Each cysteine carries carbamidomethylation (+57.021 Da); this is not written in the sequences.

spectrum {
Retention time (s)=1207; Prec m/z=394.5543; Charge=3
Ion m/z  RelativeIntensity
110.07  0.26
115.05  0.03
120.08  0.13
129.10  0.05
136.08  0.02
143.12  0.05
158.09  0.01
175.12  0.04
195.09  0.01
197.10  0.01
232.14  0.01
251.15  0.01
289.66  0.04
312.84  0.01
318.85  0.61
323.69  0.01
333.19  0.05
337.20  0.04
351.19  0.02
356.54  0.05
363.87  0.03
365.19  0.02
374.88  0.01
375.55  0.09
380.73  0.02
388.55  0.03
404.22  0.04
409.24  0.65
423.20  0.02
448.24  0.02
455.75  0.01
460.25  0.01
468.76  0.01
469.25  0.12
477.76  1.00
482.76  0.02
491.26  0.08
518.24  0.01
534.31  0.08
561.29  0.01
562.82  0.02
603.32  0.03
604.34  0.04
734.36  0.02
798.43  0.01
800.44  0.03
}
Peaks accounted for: 175.12 is y1 +R, 232.14 is y2 +G, 333.19 is y3 +T, 404.22 is y4 +A, 491.26 is y5 +S, 604.34 is y6 +I, 380.73 is y7(2+) +R, 409.24 is y8(2+) +G, 477.76 is y9(2+) +H, 318.85 is y9(3+), 534.31 is y10(2+) +I, 356.54 is y10(3+), 562.82 is y11(2+) +G, 375.55 is y11(3+), 115.05 is b2 +GG, 365.19 is b4 +IH, 289.66 is b6(2+) +GR, 158.09 is y1-NH3, 800.44 is y8-NH3, 468.76 is y9-H2O(2+), 469.25 is y9-NH3(2+), 561.29 is b6-NH3, 337.20 is b7-H2O(2+), 388.55 is precursor-H2O(3+), 195.09 is int. HG, 251.15 is int. IH, 110.07 is H immonium
Ranking:
  GGIHGRISATGR (99%)
Chemical formula: C48H84N20O15 | Theoretical neutral mass: 1180.6425 Da | Error: -1.2 ppm | Intensity explained: 87% | Measured neutral mass: 1180.641 Da | Residues whose order the peaks leave open: none

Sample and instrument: The sample originates from Homo sapiens. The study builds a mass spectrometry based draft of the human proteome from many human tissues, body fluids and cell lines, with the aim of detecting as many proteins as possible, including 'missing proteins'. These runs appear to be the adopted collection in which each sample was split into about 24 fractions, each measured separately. Which fragmentation method? HCD.